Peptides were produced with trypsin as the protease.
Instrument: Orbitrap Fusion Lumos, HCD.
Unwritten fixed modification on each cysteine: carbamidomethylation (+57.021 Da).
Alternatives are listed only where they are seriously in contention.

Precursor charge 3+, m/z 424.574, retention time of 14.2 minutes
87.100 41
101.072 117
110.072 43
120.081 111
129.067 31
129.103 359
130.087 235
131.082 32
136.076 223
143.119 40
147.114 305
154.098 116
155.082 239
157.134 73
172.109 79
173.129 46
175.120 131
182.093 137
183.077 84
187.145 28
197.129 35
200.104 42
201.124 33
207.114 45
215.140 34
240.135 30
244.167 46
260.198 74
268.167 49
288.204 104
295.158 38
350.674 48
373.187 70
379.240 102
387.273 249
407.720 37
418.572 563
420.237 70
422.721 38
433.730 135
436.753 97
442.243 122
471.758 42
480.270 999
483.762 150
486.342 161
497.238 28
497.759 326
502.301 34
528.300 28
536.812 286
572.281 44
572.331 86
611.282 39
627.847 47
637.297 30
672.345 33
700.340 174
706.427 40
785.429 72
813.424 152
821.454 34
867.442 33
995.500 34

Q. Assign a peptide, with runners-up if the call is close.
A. QAISDRVNQIK
ID confidence: 0.99

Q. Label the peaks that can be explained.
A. 101.072 a1 | 129.103 y1-H2O | 130.087 y1-NH3 | 147.114 y1 | 172.109 a2 | 173.129 int IS-CO | 182.093 b2-H2O | 183.077 b2-NH3 | 200.104 b2 | 201.124 int IS | 260.198 y2 | 379.240 y6²⁺ | 418.572 precursor-H2O³⁺ | 433.730 b8-H2O²⁺ | 436.753 y7²⁺ | 471.758 y8-NH3²⁺ | 480.270 y8²⁺ | 497.238 b5-H2O | 497.759 b9-H2O²⁺ | 502.301 y4 | 528.300 y9-NH3²⁺ | 536.812 y9²⁺ | 572.331 y10²⁺ | 867.442 b8-NH3 | 995.500 b9-NH3

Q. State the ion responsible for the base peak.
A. m/z 480.270: y8²⁺, the last 8 residues (SDRVNQIK), charge 2+.

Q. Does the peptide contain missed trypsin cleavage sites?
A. 1 missed: after R6.

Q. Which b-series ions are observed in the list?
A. b2.